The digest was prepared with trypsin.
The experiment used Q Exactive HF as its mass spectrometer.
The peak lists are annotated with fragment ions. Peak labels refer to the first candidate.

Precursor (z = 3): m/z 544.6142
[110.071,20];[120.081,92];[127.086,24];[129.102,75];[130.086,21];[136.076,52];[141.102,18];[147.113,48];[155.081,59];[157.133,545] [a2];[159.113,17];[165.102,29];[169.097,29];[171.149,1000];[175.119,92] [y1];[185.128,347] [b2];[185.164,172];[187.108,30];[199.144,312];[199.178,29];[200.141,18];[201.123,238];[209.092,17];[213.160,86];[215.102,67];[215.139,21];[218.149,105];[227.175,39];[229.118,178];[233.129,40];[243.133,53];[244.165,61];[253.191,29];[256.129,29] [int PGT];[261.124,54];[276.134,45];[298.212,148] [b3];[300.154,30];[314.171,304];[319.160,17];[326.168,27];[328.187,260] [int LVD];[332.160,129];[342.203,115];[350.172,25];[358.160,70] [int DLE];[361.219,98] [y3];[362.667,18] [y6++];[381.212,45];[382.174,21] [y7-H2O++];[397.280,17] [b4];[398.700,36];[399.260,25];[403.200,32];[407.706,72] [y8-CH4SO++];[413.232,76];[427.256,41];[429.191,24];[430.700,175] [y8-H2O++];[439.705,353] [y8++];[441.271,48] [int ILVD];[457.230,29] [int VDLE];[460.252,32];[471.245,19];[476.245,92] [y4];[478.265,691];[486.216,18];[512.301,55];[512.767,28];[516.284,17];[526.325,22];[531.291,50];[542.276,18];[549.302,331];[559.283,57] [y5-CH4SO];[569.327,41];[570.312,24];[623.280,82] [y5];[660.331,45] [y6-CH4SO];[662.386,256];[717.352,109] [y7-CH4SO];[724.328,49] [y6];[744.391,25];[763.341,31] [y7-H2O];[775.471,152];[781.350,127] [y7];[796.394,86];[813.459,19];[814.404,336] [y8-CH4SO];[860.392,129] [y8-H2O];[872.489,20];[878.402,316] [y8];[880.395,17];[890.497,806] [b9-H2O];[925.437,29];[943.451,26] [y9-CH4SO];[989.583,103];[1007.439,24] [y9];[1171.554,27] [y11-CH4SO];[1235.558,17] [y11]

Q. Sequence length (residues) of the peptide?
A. 15 residues.

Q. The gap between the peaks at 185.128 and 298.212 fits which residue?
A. The gap comes to 113.084. The residue that fits is leucine or isoleucine (L/I), residue mass 113.084.

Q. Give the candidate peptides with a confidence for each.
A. {"AILVDLEPGTM(+15.99)DSVR": "high, 99%"}

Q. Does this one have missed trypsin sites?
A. No missed sites.

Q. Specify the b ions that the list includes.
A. b2, b3 and b4.

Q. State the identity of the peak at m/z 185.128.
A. The ion b2 gives the peak at m/z 185.128; it corresponds to the first 2 residues (AI), charge 1+.

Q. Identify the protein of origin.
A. Tubulin beta-3 chain (TUBB3, Q13509), residues 63 to 77; it is shared, with other genes numbering 3.